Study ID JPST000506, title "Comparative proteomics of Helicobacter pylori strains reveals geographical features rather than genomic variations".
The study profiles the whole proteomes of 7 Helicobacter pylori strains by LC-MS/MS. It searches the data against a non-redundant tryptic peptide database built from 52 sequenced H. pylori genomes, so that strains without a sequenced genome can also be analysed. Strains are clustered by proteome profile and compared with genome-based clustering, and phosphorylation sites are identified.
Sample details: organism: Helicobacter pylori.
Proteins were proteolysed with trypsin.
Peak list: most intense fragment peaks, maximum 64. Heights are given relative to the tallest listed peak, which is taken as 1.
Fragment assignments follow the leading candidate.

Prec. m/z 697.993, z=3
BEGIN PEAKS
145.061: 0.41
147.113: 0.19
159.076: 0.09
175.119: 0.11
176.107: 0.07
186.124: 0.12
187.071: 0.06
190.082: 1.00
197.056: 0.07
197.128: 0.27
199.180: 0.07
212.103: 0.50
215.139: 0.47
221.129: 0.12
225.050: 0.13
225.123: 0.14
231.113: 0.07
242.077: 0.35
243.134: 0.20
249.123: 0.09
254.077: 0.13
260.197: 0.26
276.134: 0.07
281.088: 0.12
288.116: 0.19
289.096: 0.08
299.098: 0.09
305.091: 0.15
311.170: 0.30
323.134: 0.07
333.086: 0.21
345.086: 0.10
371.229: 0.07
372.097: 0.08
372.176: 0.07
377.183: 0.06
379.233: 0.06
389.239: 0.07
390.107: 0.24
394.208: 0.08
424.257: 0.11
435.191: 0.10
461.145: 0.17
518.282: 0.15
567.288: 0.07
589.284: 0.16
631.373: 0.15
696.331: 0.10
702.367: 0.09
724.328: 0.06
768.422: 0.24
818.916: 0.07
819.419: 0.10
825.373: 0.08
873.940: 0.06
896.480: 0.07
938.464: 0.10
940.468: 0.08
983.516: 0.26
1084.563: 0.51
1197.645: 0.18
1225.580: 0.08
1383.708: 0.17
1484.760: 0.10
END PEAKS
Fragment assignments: 147.113 [y1 +K], 260.197 [y2 +L], 389.239 [y3 +E], 518.282 [y4 +E], 768.422 [y6 +HL], 896.480 [y7 +Q], 983.516 [y8 +S], 1084.563 [y9 +T], 1197.645 [y10 +I], 1383.708 [y12 +GE], 1484.760 [y13 +T], 333.086 [b2 +[+57.0215]-DC[+57.0215]], 390.107 [b3 +G], 461.145 [b4 +A], 371.229 [y3-H2O], 372.097 [b3-H2O], 145.061 [a1], 305.091 [a2], 276.134 [internal GAF], 289.096 [internal C[+57.0215]GA], 372.176 [internal LEE], 377.183 [internal GAFT], 435.191 [internal FTGE]
Sequence: [+57.0215]-DC[+57.0215]GAFTGEITSQHLEELK [fair]; alternatively D[+57.0215]C[+57.0215]GAFTGEITSQHLEELK [speculative]
The doubt is over which residue is modified.
Neutral mass: 2090.957 Da